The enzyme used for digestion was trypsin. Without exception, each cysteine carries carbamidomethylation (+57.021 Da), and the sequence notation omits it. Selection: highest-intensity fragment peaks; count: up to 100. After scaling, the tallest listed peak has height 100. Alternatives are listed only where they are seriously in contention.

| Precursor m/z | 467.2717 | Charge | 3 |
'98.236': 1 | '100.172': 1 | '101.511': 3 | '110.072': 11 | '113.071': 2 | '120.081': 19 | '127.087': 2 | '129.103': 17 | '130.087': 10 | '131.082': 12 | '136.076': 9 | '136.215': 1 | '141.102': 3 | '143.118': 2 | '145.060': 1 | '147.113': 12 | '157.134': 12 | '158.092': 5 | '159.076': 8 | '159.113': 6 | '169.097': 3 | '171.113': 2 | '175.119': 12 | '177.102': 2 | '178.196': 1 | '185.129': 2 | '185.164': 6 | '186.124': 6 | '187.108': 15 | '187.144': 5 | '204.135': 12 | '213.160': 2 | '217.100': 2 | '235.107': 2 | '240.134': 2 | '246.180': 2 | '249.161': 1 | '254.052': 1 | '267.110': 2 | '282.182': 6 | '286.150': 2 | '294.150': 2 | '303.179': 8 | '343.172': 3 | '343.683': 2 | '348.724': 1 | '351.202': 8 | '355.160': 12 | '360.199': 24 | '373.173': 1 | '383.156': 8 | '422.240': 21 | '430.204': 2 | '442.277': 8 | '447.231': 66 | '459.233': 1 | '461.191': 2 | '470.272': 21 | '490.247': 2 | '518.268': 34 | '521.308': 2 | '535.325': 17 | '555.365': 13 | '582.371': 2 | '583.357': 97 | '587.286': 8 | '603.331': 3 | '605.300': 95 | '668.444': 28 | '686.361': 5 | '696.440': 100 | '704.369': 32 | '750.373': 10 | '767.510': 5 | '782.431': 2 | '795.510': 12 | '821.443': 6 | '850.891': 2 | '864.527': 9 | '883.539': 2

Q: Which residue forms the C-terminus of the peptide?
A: Arginine, R.

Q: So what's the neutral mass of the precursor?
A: Using (m/z − 1.00728) × 3, the mass is 1398.793 Da.

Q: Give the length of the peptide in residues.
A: 14 amino acid residues.

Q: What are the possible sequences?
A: REALLIVSASGGAR
Posterior probability: 0.99

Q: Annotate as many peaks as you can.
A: SA-CO internal at 131.082, SG internal at 145.060, AL-CO internal at 157.134, y1-NH3 at 158.092, SA internal at 159.076, VS-CO internal at 159.113, VS-H2O internal at 169.097, y1 at 175.119, AL internal at 185.129, IV-CO internal at 185.164, VS internal at 187.108, IV internal at 213.160, b2 at 286.150, y7-H2O++ at 294.150, y3 at 303.179, y4-NH3 at 343.172, y8-H2O++ at 343.683, b6++ at 348.724, y4 at 360.199, y5-NH3 at 430.204, a4 at 442.277, y5 at 447.231, b4 at 470.272, y6 at 518.268, a5 at 555.365, b5 at 583.357, y7-H2O at 587.286, y7 at 605.300, a6 at 668.444, y8-H2O at 686.361, b6 at 696.440, y8 at 704.369, a7 at 767.510, b7 at 795.510, b8-H2O at 864.527

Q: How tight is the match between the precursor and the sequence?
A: Error -0.7 ppm vs. calculated m/z 467.2720.